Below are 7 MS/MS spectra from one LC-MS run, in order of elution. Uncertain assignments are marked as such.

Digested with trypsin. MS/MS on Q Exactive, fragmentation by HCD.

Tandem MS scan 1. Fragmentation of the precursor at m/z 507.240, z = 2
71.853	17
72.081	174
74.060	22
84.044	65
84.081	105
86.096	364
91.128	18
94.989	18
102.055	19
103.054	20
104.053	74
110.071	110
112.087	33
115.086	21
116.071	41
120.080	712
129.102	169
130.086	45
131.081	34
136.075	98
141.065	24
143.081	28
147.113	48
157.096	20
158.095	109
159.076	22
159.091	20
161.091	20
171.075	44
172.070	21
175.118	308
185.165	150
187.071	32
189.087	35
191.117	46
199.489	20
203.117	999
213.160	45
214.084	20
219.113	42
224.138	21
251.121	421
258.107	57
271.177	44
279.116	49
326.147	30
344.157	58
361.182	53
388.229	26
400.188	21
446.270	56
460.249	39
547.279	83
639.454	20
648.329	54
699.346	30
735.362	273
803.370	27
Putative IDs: unknown

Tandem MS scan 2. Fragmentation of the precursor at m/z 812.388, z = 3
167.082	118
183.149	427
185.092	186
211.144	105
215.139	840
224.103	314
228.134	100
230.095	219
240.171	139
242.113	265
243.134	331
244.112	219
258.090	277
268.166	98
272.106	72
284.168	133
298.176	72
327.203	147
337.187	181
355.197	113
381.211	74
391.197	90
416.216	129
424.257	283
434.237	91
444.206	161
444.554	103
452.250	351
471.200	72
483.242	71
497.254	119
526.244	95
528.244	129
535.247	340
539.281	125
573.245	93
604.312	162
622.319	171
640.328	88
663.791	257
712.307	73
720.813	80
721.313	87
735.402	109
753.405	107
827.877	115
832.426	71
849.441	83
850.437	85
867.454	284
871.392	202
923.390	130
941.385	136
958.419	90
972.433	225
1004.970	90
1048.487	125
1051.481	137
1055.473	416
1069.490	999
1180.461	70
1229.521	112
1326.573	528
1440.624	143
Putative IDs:
* LEPSGPISTINPC(+57.02)PPC(+71.04)KEC(+57.02)HK	70%
* something unlisted	30%
Peak identities: int(PS-H2O) = 167.08; int(PI-CO) = 183.15; int(PS) = 185.09; int(PI) = 211.14; a2 = 215.14; int(PSG-H2O) = 224.10; int(IN) = 228.13; int(PC(+57.02)-CO) = 230.10; int(PSG) = 242.11; b2 = 243.13; int(PC(+71.04)-CO) = 244.11; int(PC(+57.02)) = 258.09; int(GPI) = 268.17; int(PC(+71.04)) = 272.11; y2 = 284.17; int(PIS) = 298.18; int(SGPI) = 355.20; int(STIN) = 416.22; y3 = 444.21; int(PSGPI) = 452.25; int(PPC(+71.04)K) = 497.25; y8-H2O++ = 526.24; y8++ = 535.25; int(PSGPIS) = 539.28; y4 = 573.25; y10++ = 663.79; y11-NH3++ = 712.31; y11++ = 720.81; y11++ 13C = 721.31; y13++ = 827.88; y14++ = 871.39; y7 = 972.43; y17++ = 1004.97; y18++ = 1048.49; y8-H2O = 1051.48; y8 = 1069.49; y9 = 1229.52; y10 = 1326.57; y11 = 1440.62

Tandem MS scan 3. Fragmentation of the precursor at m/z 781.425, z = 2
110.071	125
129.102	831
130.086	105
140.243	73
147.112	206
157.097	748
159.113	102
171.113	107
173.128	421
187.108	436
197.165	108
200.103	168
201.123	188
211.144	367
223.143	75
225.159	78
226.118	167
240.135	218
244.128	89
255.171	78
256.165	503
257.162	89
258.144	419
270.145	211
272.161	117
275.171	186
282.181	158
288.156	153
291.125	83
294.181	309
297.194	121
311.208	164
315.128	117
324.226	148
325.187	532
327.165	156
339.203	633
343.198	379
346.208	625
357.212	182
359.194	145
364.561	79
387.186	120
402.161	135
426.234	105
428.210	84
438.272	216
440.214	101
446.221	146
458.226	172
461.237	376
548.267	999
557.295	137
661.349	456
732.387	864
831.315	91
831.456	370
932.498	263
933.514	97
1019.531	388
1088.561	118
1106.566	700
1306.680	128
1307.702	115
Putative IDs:
* GVVSLSSTAAVTE(+14.02)AQK	80%
* something unlisted	20%
Peak identities: a2 = 129.10; y1-NH3 = 130.09; y1 = 147.11; b2 = 157.10; int(VS-CO) = 159.11; int(AV) = 171.11; int(SL-CO) = 173.13; int(VS) = 187.11; int(AQ) = 200.10; int(SL) = 201.12; int(TAA-H2O) = 226.12; int(TAA) = 244.13; b3 = 256.17; y2-H2O = 257.16; y2-NH3 = 258.14; int(SLS-H2O) = 270.15; int(AVT) = 272.16; y2 = 275.17; int(SLS) = 288.16; b4-H2O = 325.19; b4 = 343.20; y3 = 346.21; b5-H2O = 438.27; y8 = 831.46; y9 = 932.50; y10 = 1019.53; y11-H2O = 1088.56; y11 = 1106.57; y13 = 1306.68

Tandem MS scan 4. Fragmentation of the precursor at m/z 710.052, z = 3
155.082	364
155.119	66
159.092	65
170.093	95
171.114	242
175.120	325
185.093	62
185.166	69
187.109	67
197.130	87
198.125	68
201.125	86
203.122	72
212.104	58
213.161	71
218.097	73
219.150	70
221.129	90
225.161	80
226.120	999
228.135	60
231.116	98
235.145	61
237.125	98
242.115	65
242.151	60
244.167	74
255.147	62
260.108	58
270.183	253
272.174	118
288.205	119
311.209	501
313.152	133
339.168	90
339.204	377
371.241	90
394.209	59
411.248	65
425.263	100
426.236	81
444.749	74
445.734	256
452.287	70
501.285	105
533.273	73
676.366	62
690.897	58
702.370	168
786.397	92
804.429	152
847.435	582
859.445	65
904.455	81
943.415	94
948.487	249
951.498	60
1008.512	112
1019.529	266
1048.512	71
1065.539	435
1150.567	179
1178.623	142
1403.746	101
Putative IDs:
* PGAIISVSPGAIGGFGANHHLR	99%
Share of listed intensity explained: 55%
Residues whose order the peaks leave open: P1-G2, S6-S8, P9-A11, G16-A17, N18-H19
Peak identities: b2 = 155.08; int(IG) = 171.11; y1 = 175.12; int(SP) = 185.09; int(SV) = 187.11; a3 = 198.13; int(IS) = 201.13; b3 = 226.12; int(IGG) = 228.14; int(SPG) = 242.12; int(GAI) = 242.15; y2 = 288.21; a4 = 311.21; int(SPGA) = 313.15; b4 = 339.20; y3 = 425.26; b5 = 452.29; y10++ = 533.27; y5 = 676.37; y14++ = 702.37; y7 = 804.43; y8 = 951.50; y9 = 1008.51; y10-NH3 = 1048.51; y10 = 1065.54; y11 = 1178.62; y14 = 1403.75

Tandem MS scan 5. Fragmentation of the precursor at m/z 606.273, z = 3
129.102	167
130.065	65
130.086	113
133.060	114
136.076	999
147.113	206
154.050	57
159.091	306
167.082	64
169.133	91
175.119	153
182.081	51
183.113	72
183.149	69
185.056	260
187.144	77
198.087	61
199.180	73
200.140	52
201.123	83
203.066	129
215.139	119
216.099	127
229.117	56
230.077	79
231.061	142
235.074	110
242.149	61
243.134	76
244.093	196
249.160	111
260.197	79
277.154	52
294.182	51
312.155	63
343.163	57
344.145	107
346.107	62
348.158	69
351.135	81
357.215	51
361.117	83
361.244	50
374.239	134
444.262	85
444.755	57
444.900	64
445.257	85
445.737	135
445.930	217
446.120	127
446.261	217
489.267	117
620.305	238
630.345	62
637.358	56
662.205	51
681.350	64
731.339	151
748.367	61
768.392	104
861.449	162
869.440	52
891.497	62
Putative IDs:
* DDSQSM(+15.99)LYLQMN(+0.98)NLK	95%
Share of listed intensity explained: 40%
Residues whose order the peaks leave open: S3-Y8
Peak identities: y1-H2O = 129.10; y1-NH3 = 130.09; imm(Y) = 136.08; y1 = 147.11; a2 = 203.07; b2 = 231.06; y2 = 260.20; int(N(+0.98)NL) = 343.16; int(SM(+15.99)L) = 348.16; y3-NH3 = 357.22; int(MN(+0.98)N) = 361.12; y3 = 374.24; y4 = 489.27; y5 = 620.31; b6-H2O = 662.21; y6-NH3 = 731.34; y6 = 748.37; y7 = 861.45

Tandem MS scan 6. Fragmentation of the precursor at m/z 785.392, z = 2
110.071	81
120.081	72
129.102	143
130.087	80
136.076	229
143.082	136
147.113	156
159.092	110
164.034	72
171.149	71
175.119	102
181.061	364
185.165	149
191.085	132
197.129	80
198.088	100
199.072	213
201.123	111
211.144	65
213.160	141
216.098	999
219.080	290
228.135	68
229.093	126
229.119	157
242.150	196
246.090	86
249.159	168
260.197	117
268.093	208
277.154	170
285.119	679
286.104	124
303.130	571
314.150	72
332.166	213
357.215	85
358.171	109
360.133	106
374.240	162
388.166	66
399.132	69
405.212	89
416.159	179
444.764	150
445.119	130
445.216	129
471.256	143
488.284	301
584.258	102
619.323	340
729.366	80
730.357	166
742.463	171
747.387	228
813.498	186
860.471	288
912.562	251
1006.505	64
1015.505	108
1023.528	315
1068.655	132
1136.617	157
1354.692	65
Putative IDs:
* SQSMLYLQMNNLK	99%
Share of listed intensity explained: 67%
Residues whose order the peaks leave open: S1-Q2
Peak identities: y1-H2O = 129.10; y1-NH3 = 130.09; imm(Y) = 136.08; y1 = 147.11; int(SM-CO) = 191.09; b2-H2O = 198.09; b2-NH3 = 199.07; b2 = 216.10; int(SM) = 219.08; int(NL) = 228.14; int(NN) = 229.09; int(LQ) = 242.15; int(MN) = 246.09; int(LY-CO) = 249.16; y2 = 260.20; int(LY) = 277.15; b3-H2O = 285.12; b3-NH3 = 286.10; b3 = 303.13; int(SML) = 332.17; y3-NH3 = 357.22; int(MNN) = 360.13; y3 = 374.24; int(YLQ) = 405.21; b4-H2O = 416.16; y4-NH3 = 471.26; y4 = 488.28; y5 = 619.32; y6-NH3 = 730.36; y6 = 747.39; y7 = 860.47; y8-NH3 = 1006.51; y8 = 1023.53; y9 = 1136.62; y11 = 1354.69

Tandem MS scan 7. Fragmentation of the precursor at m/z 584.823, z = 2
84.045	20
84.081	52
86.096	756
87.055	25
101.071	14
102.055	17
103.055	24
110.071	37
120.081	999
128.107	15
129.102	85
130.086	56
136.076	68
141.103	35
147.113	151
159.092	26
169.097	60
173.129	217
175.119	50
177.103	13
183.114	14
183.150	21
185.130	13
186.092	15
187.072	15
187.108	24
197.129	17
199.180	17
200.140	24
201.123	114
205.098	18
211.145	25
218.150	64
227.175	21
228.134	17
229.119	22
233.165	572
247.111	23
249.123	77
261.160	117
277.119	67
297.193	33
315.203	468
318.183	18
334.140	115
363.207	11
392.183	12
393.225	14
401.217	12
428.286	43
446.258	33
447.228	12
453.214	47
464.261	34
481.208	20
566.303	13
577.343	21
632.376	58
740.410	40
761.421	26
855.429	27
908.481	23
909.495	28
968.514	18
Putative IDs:
* FIFEGFLPAK	90%
Share of listed intensity explained: 81%
Residues whose order the peaks leave open: F1-I2, G5-F6
Peak identities: imm(E-H2O) = 84.05; imm(K-NH3) = 84.08; imm(L/I) = 86.10; imm(E) = 102.06; imm(F) = 120.08; y1-H2O = 129.10; y1-NH3 = 130.09; int(PA-CO) = 141.10; y1 = 147.11; int(PA) = 169.10; int(GF-CO) = 177.10; int(LP-CO) = 183.15; int(EG) = 187.07; y2-H2O = 200.14; y2-NH3 = 201.12; int(GF) = 205.10; int(LP) = 211.15; y2 = 218.15; a2 = 233.17; int(FE-CO) = 249.12; b2 = 261.16; int(FE) = 277.12; y3-H2O = 297.19; y3 = 315.20; int(GFL) = 318.18; int(FEG) = 334.14; y4 = 428.29; int(FEGF) = 481.21; y6 = 632.38; y7 = 761.42; y8 = 908.48